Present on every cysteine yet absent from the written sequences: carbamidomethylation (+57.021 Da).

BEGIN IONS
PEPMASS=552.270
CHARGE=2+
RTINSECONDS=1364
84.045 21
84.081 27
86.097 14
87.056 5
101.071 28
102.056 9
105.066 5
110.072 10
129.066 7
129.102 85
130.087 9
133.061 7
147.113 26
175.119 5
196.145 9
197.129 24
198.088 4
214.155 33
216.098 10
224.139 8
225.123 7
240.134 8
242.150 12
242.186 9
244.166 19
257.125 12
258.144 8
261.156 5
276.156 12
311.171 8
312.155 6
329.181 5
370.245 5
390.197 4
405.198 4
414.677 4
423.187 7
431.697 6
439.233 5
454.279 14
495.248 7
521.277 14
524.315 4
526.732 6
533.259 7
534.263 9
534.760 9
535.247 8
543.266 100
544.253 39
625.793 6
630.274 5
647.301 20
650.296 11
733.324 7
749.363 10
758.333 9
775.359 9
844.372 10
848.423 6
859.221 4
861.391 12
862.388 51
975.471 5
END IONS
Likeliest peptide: QLSQNQEEK - 0.99
Calculated mass: 1102.5255 Da; Source protein: Centrosome-associated protein CEP250 (CEP250, Q9BV73); Order not shown by the fragments: none
Fragment assignments: 84.045 -> imm(E-18), 84.081 -> imm(K-17), 86.097 -> imm(L/I), 87.056 -> imm(N), 101.071 -> a1, 102.056 -> imm(E), 129.102 -> y1-18, 130.087 -> y1-17, 147.113 -> y1, 198.088 -> internal-SQ-18, 214.155 -> a2, 216.098 -> internal-SQ, 224.139 -> b2-18, 225.123 -> b2-17, 242.150 -> b2, 258.144 -> y2-18, 276.156 -> y2, 311.171 -> b3-18, 312.155 -> b3-17, 329.181 -> b3, 405.198 -> y3, 423.187 -> y7-17(2+), 431.697 -> y7(2+), 439.233 -> b4-18, 533.259 -> y4, 543.266 -> parent-18(2+), 630.274 -> y5-17, 647.301 -> y5, 758.333 -> y6-17, 775.359 -> y6, 844.372 -> y7-18, 862.388 -> y7, 975.471 -> y8

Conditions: Species: Homo sapiens. The method of fragmentation was HCD.